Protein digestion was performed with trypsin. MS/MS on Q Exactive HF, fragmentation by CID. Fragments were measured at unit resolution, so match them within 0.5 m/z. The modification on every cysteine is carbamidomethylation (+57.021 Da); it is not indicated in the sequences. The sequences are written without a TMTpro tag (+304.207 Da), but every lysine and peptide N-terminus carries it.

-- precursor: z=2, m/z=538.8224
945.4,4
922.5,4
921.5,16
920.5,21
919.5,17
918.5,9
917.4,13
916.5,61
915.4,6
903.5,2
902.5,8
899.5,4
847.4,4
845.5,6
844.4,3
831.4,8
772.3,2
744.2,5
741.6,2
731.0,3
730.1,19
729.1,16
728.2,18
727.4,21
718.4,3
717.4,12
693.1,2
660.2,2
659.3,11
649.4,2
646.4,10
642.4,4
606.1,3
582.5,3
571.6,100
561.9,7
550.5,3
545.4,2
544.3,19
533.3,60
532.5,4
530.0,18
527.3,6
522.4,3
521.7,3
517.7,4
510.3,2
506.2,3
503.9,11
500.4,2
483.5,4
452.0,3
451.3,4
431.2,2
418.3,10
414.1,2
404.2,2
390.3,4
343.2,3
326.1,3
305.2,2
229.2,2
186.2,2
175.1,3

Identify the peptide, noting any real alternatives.
IDIANAR (confident)

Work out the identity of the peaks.
y1: 175.1
y2-NH3: 229.2
y3-NH3: 343.2
a1: 390.3
y4-NH3: 414.1
b1: 418.3
y4: 431.2
y5-NH3: 527.3
precursor-H2O^2: 530.0
b2: 533.3
y5: 544.3
y5 M+1: 545.4
b3: 646.4
y6: 659.3
y6 M+1: 660.2
b4: 717.4
b4 M+1: 718.4
b5: 831.4
b6: 902.5
b6 M+1: 903.5

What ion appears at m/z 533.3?
That peak, m/z 533.3, is b2: the first 2 residues (ID), charge 1+.

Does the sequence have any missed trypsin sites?
No missed cleavages.

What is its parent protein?
Synaptosomal-associated protein 23 (SNAP23, O00161), residues 198 to 204.

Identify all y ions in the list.
y1, y4, y5 and y6.